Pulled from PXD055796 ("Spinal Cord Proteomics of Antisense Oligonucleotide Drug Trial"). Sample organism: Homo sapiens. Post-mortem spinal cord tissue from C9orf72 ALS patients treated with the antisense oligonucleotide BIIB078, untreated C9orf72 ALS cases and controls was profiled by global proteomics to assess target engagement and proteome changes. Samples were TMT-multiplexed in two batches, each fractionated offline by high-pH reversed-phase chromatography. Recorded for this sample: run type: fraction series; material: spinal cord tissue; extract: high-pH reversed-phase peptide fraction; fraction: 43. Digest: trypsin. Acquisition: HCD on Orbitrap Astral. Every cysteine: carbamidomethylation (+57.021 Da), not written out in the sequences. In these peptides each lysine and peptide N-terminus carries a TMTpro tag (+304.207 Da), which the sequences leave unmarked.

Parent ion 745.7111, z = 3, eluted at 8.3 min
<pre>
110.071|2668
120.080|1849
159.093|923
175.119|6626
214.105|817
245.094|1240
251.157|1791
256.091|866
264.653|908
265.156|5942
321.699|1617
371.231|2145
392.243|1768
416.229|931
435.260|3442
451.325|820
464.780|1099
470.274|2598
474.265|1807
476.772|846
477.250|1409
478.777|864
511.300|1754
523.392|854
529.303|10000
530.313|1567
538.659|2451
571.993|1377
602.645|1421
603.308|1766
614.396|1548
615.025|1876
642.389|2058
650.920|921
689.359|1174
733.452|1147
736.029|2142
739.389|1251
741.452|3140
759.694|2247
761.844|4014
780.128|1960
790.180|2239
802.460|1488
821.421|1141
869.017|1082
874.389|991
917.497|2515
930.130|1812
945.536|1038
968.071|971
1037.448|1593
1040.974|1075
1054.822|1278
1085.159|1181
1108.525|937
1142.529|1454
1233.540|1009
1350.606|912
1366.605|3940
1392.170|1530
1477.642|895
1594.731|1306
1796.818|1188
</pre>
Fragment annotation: y1 175.119, y4 474.265, y5 603.308, y9 1037.448, y12 1366.605, b1 392.243, b2 529.303, b2^2 265.156, b3 642.389, b3^2 321.699, b4 741.452, b4^2 371.231, b5^2 435.260, b6^2 478.777, y13-NH3 1477.642, b2-H2O 511.300, a3 614.396, immonium H 110.071, immonium F 120.080
Matches:
- SHIVQSEIGDFDEALDR	firm, 99%
Precursor error: -1.1 ppm
Explained intensity: 46%
Cleavages seen: 10 of 16
Protein: FERM, ARHGEF and pleckstrin domain-containing protein 1 (FARP1, Q9Y4F1)
Protein positions: 161-177
Neutral mass: 2234.111 Da
Termini: one end was not made by the enzyme